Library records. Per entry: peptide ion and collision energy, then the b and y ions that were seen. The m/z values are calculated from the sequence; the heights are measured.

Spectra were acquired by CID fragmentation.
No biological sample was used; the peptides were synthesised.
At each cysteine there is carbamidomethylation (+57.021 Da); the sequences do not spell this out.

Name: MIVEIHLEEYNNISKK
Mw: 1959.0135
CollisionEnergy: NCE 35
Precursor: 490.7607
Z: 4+
mz_values: [147.113,159.113,197.127,235.141,238.166,245.132,275.208,289.496,295.187,332.510,344.200,362.197,362.240,375.524,413.219,418.739,433.740,458.905,473.243,475.324,496.600,498.261,539.614,547.781,562.783,586.327,589.367,605.310,610.332,619.325,629.313,686.334,687.854,703.410,723.386,743.356,744.396,799.898,808.918,836.470,843.414,858.452,866.473,965.512,995.516,1094.555,1124.558,1237.642,1257.618,1371.661]
intensity_values: [1,1,1,2,1,25,1,1,4,1,6,13,13,2,2,1,4,8,20,7,6,2,13,3,2,2,2,4,100,6,16,6,14,1,1,6,21,2,22,1,1,2,1,1,1,1,1,1,1,1]
ann: ["y1","y4³⁺","y5³⁺","y6³⁺","y4²⁺","b2","y2","y7³⁺","y5²⁺","y8³⁺","b3","b6²⁺","y3","y9³⁺","y10³⁺","b7²⁺","y7²⁺","y11³⁺","b4","y4","y12³⁺","y8²⁺","y13³⁺","b9²⁺","y9²⁺","b5","y5","b15³⁺","y15³⁺","y10²⁺","b10²⁺","b11²⁺","y11²⁺","y6","b6","b12²⁺","y12²⁺","b13²⁺","y13²⁺","b7","b14²⁺","y14²⁺","y7","b8","y8","b9","y9","y10","b10","b11"]

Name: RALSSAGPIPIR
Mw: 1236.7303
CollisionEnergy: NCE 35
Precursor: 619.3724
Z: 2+
mz_values: [175.119,228.146,288.203,293.669,322.180,341.230,362.229,370.706,385.256,427.248,428.262,449.261,475.775,498.340,505.803,515.294,532.317,541.322,586.331,595.393,643.352,652.414,723.451,740.405,810.483,853.489,897.515,950.542,1010.599,1063.626,1081.636]
intensity_values: [6,5,4,1,1,4,2,5,18,4,4,1,8,4,2,7,4,3,17,16,15,14,10,3,14,100,14,7,25,53,40]
ann: ["y1","b2","y2","b6²⁺","b7²⁺","b3","y7²⁺","b8²⁺","y3","b9²⁺","b4","y9²⁺","b10²⁺","y4","y10²⁺","b5","b11²⁺","y11²⁺","b6","y5","b7","y6","y7","b8","y8","b9","y9","b10","y10","b11","y11"]

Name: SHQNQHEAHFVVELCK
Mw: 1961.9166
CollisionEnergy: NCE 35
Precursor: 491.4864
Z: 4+
mz_values: [147.113,225.098,234.104,275.139,287.791,298.133,307.143,311.470,324.673,344.516,353.157,357.157,366.662,368.195,374.207,406.180,411.210,420.228,439.202,447.741,456.896,466.702,467.200,472.225,499.582,515.239,516.271,535.232,537.596,549.270,551.789,552.934,580.283,595.258,606.278,608.766,616.311,625.969,648.339,658.300,684.840,707.834,732.317,747.407,772.355,805.891,828.898,861.360,869.920,894.475,932.397,1069.456,1231.614,1543.704]
intensity_values: [2,12,1,1,1,1,5,3,9,3,7,12,2,2,4,69,1,14,60,12,5,6,3,23,1,13,2,70,5,30,8,6,31,20,4,90,9,1,100,31,13,9,2,19,14,1,6,1,1,3,2,1,1,1]
ann: ["y1","b2","b4²⁺","y4²⁺","b7³⁺","b5²⁺","y2","b8³⁺","y5²⁺","y8³⁺","b3","b9³⁺","b6²⁺","y9³⁺","y6²⁺","b10³⁺","y10³⁺","y3","b11³⁺","y7²⁺","y11³⁺","b8²⁺","b4","b12³⁺","y12³⁺","b13³⁺","y8²⁺","b9²⁺","y13³⁺","y4","y9²⁺","b14³⁺","y14³⁺","b5","b15³⁺","b10²⁺","y10²⁺","y15³⁺","y5","b11²⁺","y11²⁺","b12²⁺","b6","y6","b13²⁺","y13²⁺","b14²⁺","b7","y14²⁺","y7","b8","b9","y10","b13"]

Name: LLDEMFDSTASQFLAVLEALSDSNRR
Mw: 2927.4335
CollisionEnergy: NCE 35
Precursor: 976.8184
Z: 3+
mz_values: [324.165,331.220,342.202,424.223,445.263,459.741,471.245,524.263,532.295,602.285,630.339,647.322,665.857,722.399,734.354,749.354,795.934,847.438,859.963,864.381,903.479,918.475,938.997,951.413,989.521,1033.037,1047.518,1052.460,1090.551,1123.498,1160.602,1164.085,1210.530,1229.605,1259.670,1294.126,1330.707,1338.588,1351.640,1377.668,1443.791,1485.657,1590.860,1598.741,1669.778]
intensity_values: [1,1,2,1,2,1,5,3,1,7,1,2,2,4,3,10,3,3,5,17,41,2,30,5,29,55,1,5,85,5,1,100,3,29,1,6,2,2,26,3,1,1,1,1,1]
ann: ["y5²⁺","y2","b3","y7²⁺","y3","y8²⁺","b4","y9²⁺","y4","b5","y11²⁺","y5","y12²⁺","y13²⁺","y6","b6","y14²⁺","y7","y15²⁺","b7","y16²⁺","y8","y17²⁺","b8","y18²⁺","y19²⁺","y9","b9","y20²⁺","b10","y10","y21²⁺","b11","y22²⁺","y11","y23²⁺","y12","b12","y24²⁺","b25²⁺","y13","b13","y14","b14","b15"]

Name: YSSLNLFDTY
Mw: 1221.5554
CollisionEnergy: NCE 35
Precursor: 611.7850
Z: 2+
mz_values: [182.081,251.103,283.129,338.135,398.156,451.219,545.224,565.262,658.308,678.346,772.351,825.414,885.435,940.441,972.467,1041.489,1059.499]
intensity_values: [42,8,16,51,36,28,100,34,18,58,13,61,27,13,1,57,8]
ann: ["y1","b2","y2","b3","y3","b4","y4","b5","y5","b6","y6","b7","y7","b8","y8","b9","y9"]

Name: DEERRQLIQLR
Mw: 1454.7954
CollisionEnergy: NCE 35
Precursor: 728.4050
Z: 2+
mz_values: [245.077,288.203,374.119,407.694,416.262,463.798,464.236,520.778,529.346,530.221,541.849,584.807,606.370,641.349,670.891,686.322,770.488,814.380,926.589,927.464,1040.548,1082.691,1168.607,1211.733,1281.691]
intensity_values: [1,2,1,1,3,13,13,6,4,4,57,7,62,49,100,5,10,1,8,3,1,1,1,1,5]
ann: ["b2","y2","b3","b6²⁺","y3","y7²⁺","b7²⁺","b8²⁺","y4","b4","y8²⁺","b9²⁺","y9²⁺","b10²⁺","y10²⁺","b5","y6","b6","y7","b7","b8","y8","b9","y9","b10"]

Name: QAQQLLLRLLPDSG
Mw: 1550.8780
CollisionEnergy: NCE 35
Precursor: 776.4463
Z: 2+
mz_values: [278.098,328.162,375.151,379.214,435.756,456.220,476.290,488.235,492.298,532.832,548.840,569.304,589.374,601.319,637.901,676.898,682.388,695.414,712.417,738.930,757.420,795.472,870.504,951.573,983.588,1064.657,1096.672,1177.742,1224.731,1274.794,1352.790,1389.821]
intensity_values: [1,1,48,1,1,1,2,8,1,5,1,1,5,1,2,1,1,1,1,5,3,1,1,2,1,10,1,100,1,1,1,1]
ann: ["y3","b3","y4","y7²⁺","y8²⁺","b4","b8²⁺","y5","y9²⁺","b9²⁺","y10²⁺","b5","b10²⁺","y6","b11²⁺","y12²⁺","b6","b12²⁺","y13²⁺","b13²⁺","y7","b7","y8","b8","y9","b9","y10","b10","y11","b11","y12","b12"]